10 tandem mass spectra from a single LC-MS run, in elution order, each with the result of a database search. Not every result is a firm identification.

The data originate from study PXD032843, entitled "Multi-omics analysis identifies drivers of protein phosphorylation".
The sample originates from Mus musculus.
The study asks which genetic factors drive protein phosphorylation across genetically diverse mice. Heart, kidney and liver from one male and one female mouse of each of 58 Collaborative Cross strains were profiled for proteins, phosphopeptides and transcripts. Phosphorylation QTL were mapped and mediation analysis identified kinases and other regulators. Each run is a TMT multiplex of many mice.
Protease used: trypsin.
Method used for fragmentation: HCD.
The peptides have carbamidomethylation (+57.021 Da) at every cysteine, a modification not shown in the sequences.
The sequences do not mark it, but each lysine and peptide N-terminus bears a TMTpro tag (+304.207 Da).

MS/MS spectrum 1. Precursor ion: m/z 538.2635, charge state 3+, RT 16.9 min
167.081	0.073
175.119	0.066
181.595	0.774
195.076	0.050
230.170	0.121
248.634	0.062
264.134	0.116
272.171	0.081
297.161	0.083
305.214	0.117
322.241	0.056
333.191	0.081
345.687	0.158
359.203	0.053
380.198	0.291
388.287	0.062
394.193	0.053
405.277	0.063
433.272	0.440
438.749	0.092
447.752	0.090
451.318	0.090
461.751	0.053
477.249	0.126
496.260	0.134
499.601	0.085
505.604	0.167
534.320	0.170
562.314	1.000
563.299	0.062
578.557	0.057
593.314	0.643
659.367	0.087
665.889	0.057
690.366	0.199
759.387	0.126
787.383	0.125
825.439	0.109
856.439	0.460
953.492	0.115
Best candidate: QEPPS(+79.97)PPHSPR
Match probability: 99%
Competing matches: none
Molecular formula: C61[13C]7H107N18[15N]2O23P | Monoisotopic mass: 1611.7731 Da | Intensity explained: 69% | Organism: Mus musculus
Labelled peaks: y1 at 175.119, y4^2 at 248.634, y2 at 272.171, y5^2 at 297.161, cleaved tag at 305.214, y6^2 at 345.687, y3 at 359.203, y7-H3PO4^2 at 380.198, a1 at 405.277, b1 at 433.272, y9-H3PO4^2 at 477.249, y4 at 496.260, p-H3PO4^3 at 505.604, a2 at 534.320, b2 at 562.314, y5 at 593.314, b3 at 659.367, y6 at 690.366, y7-H3PO4 at 759.387, b5-H3PO4 at 825.439, y8-H3PO4 at 856.439, y9-H3PO4 at 953.492

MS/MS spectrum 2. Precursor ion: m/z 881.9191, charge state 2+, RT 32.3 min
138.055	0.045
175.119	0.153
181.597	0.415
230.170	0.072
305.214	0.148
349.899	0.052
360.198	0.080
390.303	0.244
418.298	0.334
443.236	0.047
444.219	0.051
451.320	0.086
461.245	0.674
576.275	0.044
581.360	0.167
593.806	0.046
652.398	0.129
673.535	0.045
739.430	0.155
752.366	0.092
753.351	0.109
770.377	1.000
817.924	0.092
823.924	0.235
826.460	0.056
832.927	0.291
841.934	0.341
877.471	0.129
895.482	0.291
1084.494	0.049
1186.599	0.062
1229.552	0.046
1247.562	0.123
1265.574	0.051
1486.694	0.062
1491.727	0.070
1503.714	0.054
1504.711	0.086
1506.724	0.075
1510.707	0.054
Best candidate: IYASSS(+79.97)PPDTGQR
Match probability: 98%
Competing matches: none
Molecular formula: C66[13C]7H117N18[15N]2O28P | Monoisotopic mass: 1761.8259 Da | Intensity explained: 67% | Organism: Mus musculus
Labelled peaks: y1 at 175.119, cleaved tag at 305.214, y3 at 360.198, a1 at 390.303, b1 at 418.298, y4-H2O at 443.236, y4-NH3 at 444.219, y4 at 461.245, y5 at 576.275, b2 at 581.360, b3 at 652.398, b4 at 739.430, y7-H2O at 752.366, y7-NH3 at 753.351, y7 at 770.377, b5 at 826.460, p-H3PO4^2 at 832.927, b6-H3PO4 at 895.482, y11-H3PO4 at 1084.494, y12-H3PO4 at 1247.562

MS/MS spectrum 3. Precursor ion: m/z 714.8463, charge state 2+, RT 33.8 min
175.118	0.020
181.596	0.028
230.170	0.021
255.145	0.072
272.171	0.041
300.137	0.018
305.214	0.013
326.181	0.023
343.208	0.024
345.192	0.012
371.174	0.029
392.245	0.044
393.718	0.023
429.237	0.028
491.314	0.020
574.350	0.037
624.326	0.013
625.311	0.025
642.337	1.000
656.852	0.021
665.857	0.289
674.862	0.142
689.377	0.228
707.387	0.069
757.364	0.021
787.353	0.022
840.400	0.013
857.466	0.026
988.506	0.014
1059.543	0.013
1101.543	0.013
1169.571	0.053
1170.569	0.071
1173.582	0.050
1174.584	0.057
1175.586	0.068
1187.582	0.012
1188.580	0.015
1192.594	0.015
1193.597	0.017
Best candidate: SVT(+79.97)DPAMAPR
Match probability: 99%
Competing matches: none
Molecular formula: C51[13C]7H99N14[15N]2O21PS | Monoisotopic mass: 1427.6805 Da | Intensity explained: 73% | Organism: Mus musculus
Labelled peaks: y1 at 175.118, y2-NH3 at 255.145, y2 at 272.171, int(PAM) at 300.137, cleaved tag at 305.214, y3-NH3 at 326.181, y3 at 343.208, int(PAMA) at 371.174, b1 at 392.245, b2 at 491.314, b3-H3PO4 at 574.350, y6-NH3 at 625.311, y6 at 642.337, p-H3PO4^2 at 665.857, b4-H3PO4 at 689.377, y7 at 757.364, b4 at 787.353, y8-H3PO4 at 840.400, b6-H3PO4 at 857.466, b7-H3PO4 at 988.506, b8-H3PO4 at 1059.543

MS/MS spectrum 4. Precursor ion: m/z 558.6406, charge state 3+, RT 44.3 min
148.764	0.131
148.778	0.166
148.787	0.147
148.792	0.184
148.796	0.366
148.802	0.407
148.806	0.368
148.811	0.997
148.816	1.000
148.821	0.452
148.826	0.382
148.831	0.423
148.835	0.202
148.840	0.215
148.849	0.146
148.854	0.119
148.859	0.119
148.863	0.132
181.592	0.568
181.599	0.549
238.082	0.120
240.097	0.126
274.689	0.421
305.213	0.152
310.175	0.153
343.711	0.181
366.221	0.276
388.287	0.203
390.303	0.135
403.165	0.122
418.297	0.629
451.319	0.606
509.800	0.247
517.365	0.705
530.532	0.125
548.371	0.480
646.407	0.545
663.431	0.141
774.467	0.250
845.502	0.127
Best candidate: LVEQANS(+79.97)PK
Match probability: 99%
Competing matches: none
Molecular formula: C58[13C]14H123N14[15N]4O24P | Monoisotopic mass: 1672.9046 Da | Intensity explained: 34% | Organism: Mus musculus
Labelled peaks: y2^2 at 274.689, cleaved tag at 305.213, y4-H3PO4^2 at 366.221, a1 at 390.303, b1 at 418.297, y1 at 451.319, b2 at 517.365, y2 at 548.371, b3 at 646.407, b4 at 774.467, b5 at 845.502

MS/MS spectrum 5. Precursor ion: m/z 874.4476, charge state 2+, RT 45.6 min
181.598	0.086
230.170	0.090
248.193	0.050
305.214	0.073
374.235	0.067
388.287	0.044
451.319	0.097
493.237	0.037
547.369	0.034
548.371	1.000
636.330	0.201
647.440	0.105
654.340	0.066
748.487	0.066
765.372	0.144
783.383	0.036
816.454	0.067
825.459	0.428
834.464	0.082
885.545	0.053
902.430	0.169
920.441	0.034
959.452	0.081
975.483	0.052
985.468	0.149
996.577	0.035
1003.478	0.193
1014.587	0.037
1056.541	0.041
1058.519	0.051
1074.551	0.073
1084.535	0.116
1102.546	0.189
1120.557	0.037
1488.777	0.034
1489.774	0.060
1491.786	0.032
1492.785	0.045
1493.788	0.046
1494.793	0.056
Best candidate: S(+79.97)FDEHTVPK
Match probability: 99%
Competing matches: none
Molecular formula: C63[13C]14H121N14[15N]4O25P | Monoisotopic mass: 1746.8839 Da | Intensity explained: 64% | Organism: Mus musculus
Labelled peaks: cleaved tag at 305.214, y1 at 451.319, y2 at 548.371, b3-H3PO4 at 636.330, y3 at 647.440, y4 at 748.487, b4-H3PO4 at 765.372, p-H3PO4^2 at 825.459, y5 at 885.545, b5-H3PO4 at 902.430, y6-H2O at 996.577, b6-H3PO4 at 1003.478, y6 at 1014.587, b7-H3PO4 at 1102.546

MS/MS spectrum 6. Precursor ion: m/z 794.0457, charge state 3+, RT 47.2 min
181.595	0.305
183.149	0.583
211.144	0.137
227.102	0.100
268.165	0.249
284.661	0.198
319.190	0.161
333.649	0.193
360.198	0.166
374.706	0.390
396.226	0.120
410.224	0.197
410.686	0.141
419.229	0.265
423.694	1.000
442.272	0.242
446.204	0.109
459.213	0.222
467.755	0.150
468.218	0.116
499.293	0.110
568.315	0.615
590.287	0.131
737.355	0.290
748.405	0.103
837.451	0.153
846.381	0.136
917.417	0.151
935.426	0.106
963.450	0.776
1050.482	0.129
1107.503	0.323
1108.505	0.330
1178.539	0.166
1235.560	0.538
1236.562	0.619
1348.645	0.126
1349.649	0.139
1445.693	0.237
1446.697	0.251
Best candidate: HGS(+79.97)PTAPIGAGSPEFTEQGR
Match probability: 99%
Competing matches: none
Molecular formula: C93[13C]7H156N27[15N]2O36P | Monoisotopic mass: 2379.1181 Da | Intensity explained: 85% | Organism: Mus musculus
Labelled peaks: int(PI-CO) at 183.149, int(PI) at 211.144, int(PE) at 227.102, int(PIG) at 268.165, b3-H3PO4^2 at 284.661, b3^2 at 333.649, y3 at 360.198, b6-H3PO4^2 at 419.229, b5-H2O^2 at 423.694, b1 at 442.272, b6-H2O^2 at 459.213, b7-H3PO4^2 at 467.755, b6^2 at 468.218, b2 at 499.293, b3-H3PO4 at 568.315, y5 at 590.287, y6 at 737.355, b6-H3PO4 at 837.451, b5-H2O at 846.381, b6-H2O at 917.417, b6 at 935.426, y8 at 963.450, y9 at 1050.482, y10 at 1107.503, y10 iso1 at 1108.505, y11 at 1178.539, y12 at 1235.560, y12 iso1 at 1236.562, y13 at 1348.645, y13 iso1 at 1349.649, y14 at 1445.693, y14 iso1 at 1446.697

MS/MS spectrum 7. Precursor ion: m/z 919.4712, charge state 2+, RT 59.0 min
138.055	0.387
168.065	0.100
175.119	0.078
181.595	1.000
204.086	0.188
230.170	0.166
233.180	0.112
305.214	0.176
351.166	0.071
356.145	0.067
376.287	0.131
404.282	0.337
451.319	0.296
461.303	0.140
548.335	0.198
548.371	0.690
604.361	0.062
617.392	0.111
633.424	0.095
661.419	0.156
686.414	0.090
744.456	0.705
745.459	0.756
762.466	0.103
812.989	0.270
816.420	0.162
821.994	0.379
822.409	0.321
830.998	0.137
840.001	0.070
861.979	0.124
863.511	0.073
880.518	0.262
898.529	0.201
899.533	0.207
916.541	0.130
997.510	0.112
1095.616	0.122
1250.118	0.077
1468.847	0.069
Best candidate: VGSLT(+79.97)PPSS(+79.97)PK
Match probability: 80%
Competing matches: VGSLTPPS(+79.97)S(+79.97)PK - 10%
Organism: Mus musculus
Labelled peaks for the leading candidate: cleaved tag at 305.214, a1 at 376.287, b1 at 404.282, y1 at 451.319, b2 at 461.303, b3 at 548.335, y2 at 548.371, y3-H3PO4 at 617.392, a4 at 633.424, b4 at 661.419, b5-H3PO4 at 744.456, y6-H3PO4 at 898.529, y6-H3PO4 iso1 at 899.533

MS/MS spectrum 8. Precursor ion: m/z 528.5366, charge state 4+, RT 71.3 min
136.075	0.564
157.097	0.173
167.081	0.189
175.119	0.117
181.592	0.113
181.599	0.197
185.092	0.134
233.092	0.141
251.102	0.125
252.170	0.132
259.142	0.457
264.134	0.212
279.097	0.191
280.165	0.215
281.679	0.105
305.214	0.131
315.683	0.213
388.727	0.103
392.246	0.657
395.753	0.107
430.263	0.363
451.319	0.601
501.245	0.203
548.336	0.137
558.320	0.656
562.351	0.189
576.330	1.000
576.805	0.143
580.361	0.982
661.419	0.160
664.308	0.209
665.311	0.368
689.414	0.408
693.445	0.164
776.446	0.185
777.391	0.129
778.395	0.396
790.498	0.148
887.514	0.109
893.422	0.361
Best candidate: SPSLSPSPPS(+79.97)PIEK
Match probability: 65%
Competing matches: SPSLSPS(+79.97)PPSPIEK - 35%
Organism: Mus musculus
Labelled peaks for the leading candidate: int(PS-CO) at 157.097, int(PS-H2O) at 167.081, int(PS) at 185.092, y2-H2O^2 at 281.679, cleaved tag at 305.214, b1 at 392.246, y4^2 at 395.753, y5-H3PO4^2 at 430.263, y1 at 451.319, a3 at 548.336, b3-H2O at 558.320, y2-H2O at 562.351, b3 at 576.330, y2 at 580.361, a4 at 661.419, b4 at 689.414, y3 at 693.445, b5 at 776.446, y4 at 790.498

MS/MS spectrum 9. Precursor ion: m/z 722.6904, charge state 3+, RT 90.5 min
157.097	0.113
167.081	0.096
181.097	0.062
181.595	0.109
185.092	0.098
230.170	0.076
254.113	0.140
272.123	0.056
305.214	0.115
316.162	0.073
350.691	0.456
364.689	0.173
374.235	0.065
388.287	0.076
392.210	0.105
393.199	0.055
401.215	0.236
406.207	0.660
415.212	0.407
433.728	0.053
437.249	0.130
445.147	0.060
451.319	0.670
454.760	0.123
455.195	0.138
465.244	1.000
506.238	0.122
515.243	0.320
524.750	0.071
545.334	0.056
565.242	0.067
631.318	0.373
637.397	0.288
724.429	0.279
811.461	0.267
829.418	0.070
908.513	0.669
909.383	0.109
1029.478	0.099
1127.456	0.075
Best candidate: CPS(+79.97)PTMSLPSSWK
Match probability: 99%
Competing matches: none
Molecular formula: C80[13C]14H151N18[15N]4O29PS2 | Monoisotopic mass: 2165.0547 Da | Intensity explained: 57% | Organism: Mus musculus
Labelled peaks: int(PS-CO) at 157.097, int(PS-H2O) at 167.081, int(PS) at 185.092, int(PSS-H2O) at 254.113, int(PSS) at 272.123, cleaved tag at 305.214, a1 at 437.249, y1 at 451.319, y5^2 at 454.760, b1 at 465.244, b3-H3PO4 at 631.318, y2 at 637.397, y3 at 724.429, y4 at 811.461, b5-H3PO4 at 829.418, y5 at 908.513, b5-H2O at 909.383, b7-H2O at 1127.456

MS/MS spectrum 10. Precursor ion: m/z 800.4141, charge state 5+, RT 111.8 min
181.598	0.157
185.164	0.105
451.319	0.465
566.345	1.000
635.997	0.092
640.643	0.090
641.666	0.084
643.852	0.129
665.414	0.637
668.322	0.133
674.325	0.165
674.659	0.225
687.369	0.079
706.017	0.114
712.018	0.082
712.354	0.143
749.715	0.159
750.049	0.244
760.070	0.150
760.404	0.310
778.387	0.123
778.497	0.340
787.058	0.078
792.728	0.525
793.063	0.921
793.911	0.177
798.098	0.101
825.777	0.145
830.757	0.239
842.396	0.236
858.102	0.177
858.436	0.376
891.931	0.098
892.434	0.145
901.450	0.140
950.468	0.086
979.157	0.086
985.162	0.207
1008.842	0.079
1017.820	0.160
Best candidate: GEATDLLRGS(+79.97)SPDVHTLLEITEESDAVLVDK
Match probability: 65%
Competing matches: GEATDLLRGSS(+79.97)PDVHTLLEITEESDAVLVDK - 30%
Organism: Mus musculus
Labelled peaks for the leading candidate: y1 at 451.319, y2 at 566.345, b15^3 at 640.643, b10-H3PO4^2 at 643.852, y3 at 665.414, b16^3 at 674.325, b16^3 iso1 at 674.659, b11-H3PO4^2 at 687.369, b17^3 at 712.018, b17^3 iso1 at 712.354, b18^3 at 749.715, b18^3 iso1 at 750.049, b5 at 778.387, y4 at 778.497, b19^3 at 792.728, b19^3 iso1 at 793.063, b13^2 at 842.396, b14^2 at 891.931, b14^2 iso1 at 892.434